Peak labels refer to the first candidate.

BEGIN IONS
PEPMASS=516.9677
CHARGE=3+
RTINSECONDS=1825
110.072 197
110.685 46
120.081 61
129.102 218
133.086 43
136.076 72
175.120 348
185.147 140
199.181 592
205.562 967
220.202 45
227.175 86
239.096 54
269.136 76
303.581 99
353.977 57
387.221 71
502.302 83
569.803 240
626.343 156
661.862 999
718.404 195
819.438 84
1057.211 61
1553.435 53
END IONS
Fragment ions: imm H = 110.072 | y1 = 175.120 | a2 = 199.181 | b2 = 227.175 | y6^2 = 387.221 | y4 = 502.302 | y9^2 = 569.803 | y10^2 = 626.343 | y11^2 = 661.862 | y12^2 = 718.404
Putative peptide: LIALLHDRDEVVR
Probability: 0.99
PTMs: none | Mass error: +1.9 ppm | Backbone bonds with an ion: 7 of 12 | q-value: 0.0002

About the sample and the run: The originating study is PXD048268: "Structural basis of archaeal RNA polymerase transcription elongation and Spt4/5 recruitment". The specimen is from Pyrococcus furiosus. Structure-function study of archaeal RNA polymerase and Spt4/5 in Pyrococcus furiosus. Affinity purification-mass spectrometry compared His-tagged RNA polymerase (rpoD-tagged strain) pulldowns with a His-tag-only control strain to identify interacting proteins, four replicates each. His-tag pulldown on MagneHis beads from lysed cells, acetone precipitation, SDS-PAGE with 23 gel slices, in-gel trypsin digestion, C18 nanoLC, Q Exactive HF DDA Top30; Mascot-merged results per lane. Sample details: strain: HisOnly; material: His-tag affinity eluate from cell lysate; genotype: plasmid expressing 6xHis-tag only; treatment: pulldown bait: His-tag only (control); time: 12 hours growth; medium: half-strength SME with yeast extract, peptone, pyruvate; setting: 95 °C, anaerobic. Proteolysis was carried out with trypsin. Spectra from Q Exactive HF.